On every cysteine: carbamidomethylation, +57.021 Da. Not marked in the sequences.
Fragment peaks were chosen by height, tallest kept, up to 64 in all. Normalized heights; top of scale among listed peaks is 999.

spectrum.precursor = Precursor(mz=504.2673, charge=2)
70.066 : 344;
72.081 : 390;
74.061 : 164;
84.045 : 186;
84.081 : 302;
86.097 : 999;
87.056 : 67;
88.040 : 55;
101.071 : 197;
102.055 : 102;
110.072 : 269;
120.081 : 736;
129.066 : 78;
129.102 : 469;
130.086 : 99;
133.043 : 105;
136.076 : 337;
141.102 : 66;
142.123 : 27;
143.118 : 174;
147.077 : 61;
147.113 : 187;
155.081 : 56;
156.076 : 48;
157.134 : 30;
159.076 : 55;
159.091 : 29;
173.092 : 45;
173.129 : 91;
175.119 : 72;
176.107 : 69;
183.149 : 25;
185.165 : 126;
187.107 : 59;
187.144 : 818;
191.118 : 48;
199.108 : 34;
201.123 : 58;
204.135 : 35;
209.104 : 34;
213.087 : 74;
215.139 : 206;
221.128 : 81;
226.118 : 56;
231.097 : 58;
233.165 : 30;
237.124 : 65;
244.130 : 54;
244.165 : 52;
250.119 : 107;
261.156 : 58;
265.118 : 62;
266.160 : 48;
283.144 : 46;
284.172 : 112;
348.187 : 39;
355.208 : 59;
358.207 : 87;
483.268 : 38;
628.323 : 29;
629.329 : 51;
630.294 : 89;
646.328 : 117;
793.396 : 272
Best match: TLFYQAHK
Confidence: 99%
Modifications: none | Precursor mass error: -3.5 ppm | Matched intensity: 63% | Bonds covered: 6 of 7 | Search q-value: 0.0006 | Protein match: Neutral alpha-glucosidase AB (Ganab, Q8BHN3) | Protein positions: 713-720 | Protein's organism: Mus musculus | Neutral mass: 1006.520 Da | Peptide ends: one end was not made by the enzyme
Matched peaks:
- immonium L/I, 86.097
- a2, 187.144
- immonium F, 120.081
- y1-H2O, 129.102
- immonium Y, 136.076
- immonium K-NH3, 84.081
- y6, 793.396
- immonium H, 110.072
- b2, 215.139
- immonium Q, 101.071
- y1, 147.113
- immonium Q-NH3, 84.045
- a1, 74.061
- y5, 646.328
- y2, 284.172
- y1-NH3, 130.086
- y3, 355.208
- y2-H2O, 266.160
- y4, 483.268
- int(AH), 209.104

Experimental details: The origin of the sample is Mus musculus. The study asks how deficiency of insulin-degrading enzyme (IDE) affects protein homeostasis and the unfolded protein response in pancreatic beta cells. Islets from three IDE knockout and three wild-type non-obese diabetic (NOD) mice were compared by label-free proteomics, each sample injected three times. Sample details: strain: NOD; material: pancreatic islets. Digestion enzyme: trypsin. The data come from timsTOF. Processing: isotope clusters collapsed and converted to charge 1; other peaks left as measured.